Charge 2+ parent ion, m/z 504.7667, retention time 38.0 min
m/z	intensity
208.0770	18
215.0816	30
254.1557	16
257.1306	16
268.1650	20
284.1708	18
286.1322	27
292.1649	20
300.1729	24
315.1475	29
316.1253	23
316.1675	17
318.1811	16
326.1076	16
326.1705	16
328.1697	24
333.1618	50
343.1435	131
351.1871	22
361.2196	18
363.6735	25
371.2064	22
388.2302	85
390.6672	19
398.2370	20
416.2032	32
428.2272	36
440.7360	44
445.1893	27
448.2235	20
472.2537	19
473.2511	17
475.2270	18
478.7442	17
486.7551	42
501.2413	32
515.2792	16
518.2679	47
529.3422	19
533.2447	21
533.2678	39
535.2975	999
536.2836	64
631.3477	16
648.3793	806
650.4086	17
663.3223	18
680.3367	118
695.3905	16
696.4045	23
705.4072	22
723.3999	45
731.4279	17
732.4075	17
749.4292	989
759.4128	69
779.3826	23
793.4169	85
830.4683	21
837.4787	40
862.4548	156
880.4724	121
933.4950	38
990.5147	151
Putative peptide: GAMTIFNVR
Match probability: 99%
Alternatives: none found
Bonds covered: 5 of 8; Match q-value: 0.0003; Protein: Multicopper oxidase PcoA (CCNA_01015, A0A0H3C598); Species: Caulobacter vibrioides; Termini: one end was not made by the enzyme; Order taken from the database: G1-A2, N7-R9
Fragment matches:
208.0770	18	n/a
215.0816	30	n/a
254.1557	16	n/a
257.1306	16	n/a
268.1650	20	n/a
284.1708	18	n/a
286.1322	27	n/a
292.1649	20	n/a
300.1729	24	n/a
315.1475	29	n/a
316.1253	23	n/a
316.1675	17	n/a
318.1811	16	n/a
326.1076	16	n/a
326.1705	16	n/a
328.1697	24	n/a
333.1618	50	n/a
343.1435	131	b4-H2O
351.1871	22	n/a
361.2196	18	n/a
363.6735	25	n/a
371.2064	22	y3-NH3
388.2302	85	y3
390.6672	19	n/a
398.2370	20	n/a
416.2032	32	n/a
428.2272	36	n/a
440.7360	44	y7(2+)
445.1893	27	n/a
448.2235	20	n/a
472.2537	19	n/a
473.2511	17	n/a
475.2270	18	n/a
478.7442	17	n/a
486.7551	42	n/a
501.2413	32	n/a
515.2792	16	n/a
518.2679	47	y4-NH3
529.3422	19	n/a
533.2447	21	n/a
533.2678	39	n/a
535.2975	999	y4
536.2836	64	n/a
631.3477	16	y5-NH3
648.3793	806	y5
650.4086	17	n/a
663.3223	18	n/a
680.3367	118	n/a
695.3905	16	n/a
696.4045	23	n/a
705.4072	22	n/a
723.3999	45	n/a
731.4279	17	y6-H2O
732.4075	17	y6-NH3
749.4292	989	y6
759.4128	69	n/a
779.3826	23	n/a
793.4169	85	n/a
830.4683	21	n/a
837.4787	40	n/a
862.4548	156	y7-H2O
880.4724	121	y7
933.4950	38	y8-H2O
990.5147	151	n/a

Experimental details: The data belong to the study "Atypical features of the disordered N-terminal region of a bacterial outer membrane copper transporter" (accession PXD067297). Sample: Caulobacter vibrioides NA1000. Sample conditions: strain: NA1000; medium: PYE. Enzyme: trypsin. Instrument for these spectra: timsTOF Pro.